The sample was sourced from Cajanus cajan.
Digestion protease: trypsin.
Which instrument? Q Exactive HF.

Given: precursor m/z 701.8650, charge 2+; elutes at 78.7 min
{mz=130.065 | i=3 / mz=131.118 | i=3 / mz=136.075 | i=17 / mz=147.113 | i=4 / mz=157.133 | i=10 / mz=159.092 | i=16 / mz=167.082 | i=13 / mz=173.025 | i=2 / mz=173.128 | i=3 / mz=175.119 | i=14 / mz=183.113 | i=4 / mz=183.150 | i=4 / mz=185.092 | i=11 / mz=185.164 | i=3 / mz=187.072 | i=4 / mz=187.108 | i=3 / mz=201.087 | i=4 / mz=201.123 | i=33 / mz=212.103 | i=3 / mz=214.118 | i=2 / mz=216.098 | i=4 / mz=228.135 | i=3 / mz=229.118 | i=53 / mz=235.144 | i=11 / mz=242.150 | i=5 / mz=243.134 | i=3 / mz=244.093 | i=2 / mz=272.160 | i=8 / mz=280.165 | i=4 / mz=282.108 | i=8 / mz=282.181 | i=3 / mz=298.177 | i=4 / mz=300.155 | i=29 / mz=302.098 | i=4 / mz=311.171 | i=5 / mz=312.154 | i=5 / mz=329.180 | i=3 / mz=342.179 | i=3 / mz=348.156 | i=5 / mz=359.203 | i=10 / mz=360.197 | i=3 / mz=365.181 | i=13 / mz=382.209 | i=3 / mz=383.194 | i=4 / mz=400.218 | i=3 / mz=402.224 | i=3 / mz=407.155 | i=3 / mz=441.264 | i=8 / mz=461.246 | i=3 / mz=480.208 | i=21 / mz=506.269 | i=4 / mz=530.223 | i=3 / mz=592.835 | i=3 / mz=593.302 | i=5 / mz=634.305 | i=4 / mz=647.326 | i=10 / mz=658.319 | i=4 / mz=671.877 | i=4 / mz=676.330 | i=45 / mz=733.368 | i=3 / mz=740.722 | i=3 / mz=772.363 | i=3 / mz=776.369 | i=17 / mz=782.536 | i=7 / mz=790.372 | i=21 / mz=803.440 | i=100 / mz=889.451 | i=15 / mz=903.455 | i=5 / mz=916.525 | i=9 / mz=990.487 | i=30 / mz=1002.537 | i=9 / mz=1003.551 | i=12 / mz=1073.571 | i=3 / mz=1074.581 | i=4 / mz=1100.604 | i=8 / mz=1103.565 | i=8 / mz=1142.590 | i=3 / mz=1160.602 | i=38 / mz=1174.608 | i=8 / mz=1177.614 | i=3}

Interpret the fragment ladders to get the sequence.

Converting the precursor at m/z 701.8650 (2+) to neutral mass gives 1401.715 Da.

The y series is read from the C-terminus and starts from water plus a proton (19.018):
y1 147.113: +128.095 = K
y? 365.181: +218.068 = a mass that would fit A + M(+15.99), or M + S
y? 480.208: +115.027 = D
y? 676.330: +196.122 = a mass that would fit P + V
y? 790.372: +114.042 = N
y? 903.455: +113.083 = L/I
y? 990.487: +87.032 = S
y? 1103.565: +113.078 = L/I
y? 1174.608: +71.043 = A
From the final y ion to the full peptide (MH+): 228.11 = a mass that would fit D + L/I, or E + V

The b series goes from the N-terminus, and its starting value is a proton (1.007):
b2 229.118: +228.111 = a mass that would fit D + L/I, or E + V, or M + P
b3 300.155: +71.037 = A

Combined: {228.111}ALSLN{196.122}D{218.068}K. These steps give only the mass of each gap. I and L are not distinguished.

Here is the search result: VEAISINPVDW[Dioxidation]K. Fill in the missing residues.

VE accounts for the 228.111 gap (calc. 228.111).
PV accounts for the 196.122 gap (calc. 196.121).
W[Dioxidation] accounts for the 218.068 gap (calc. 218.069).
Peptide mass: 1401.714 Da (calculated).

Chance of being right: 90%
Interpreted peaks: 147.11 (y1) | 159.09 (imm W) | 201.12 (a2) | 229.12 (b2) | 272.16 (a3) | 300.16 (b3) | 311.17 (internal NPV) | 312.15 (internal PVD) | 348.16 (y2-NH3) | 365.18 (y2) | 480.21 (y3) | 530.22 (internal PVDW[Dioxidation]) | 658.32 (y5-H2O) | 676.33 (y5) | 772.36 (y6-H2O) | 790.37 (y6) | 903.46 (y7) | 990.49 (y8) | 1103.57 (y9) | 1174.61 (y10)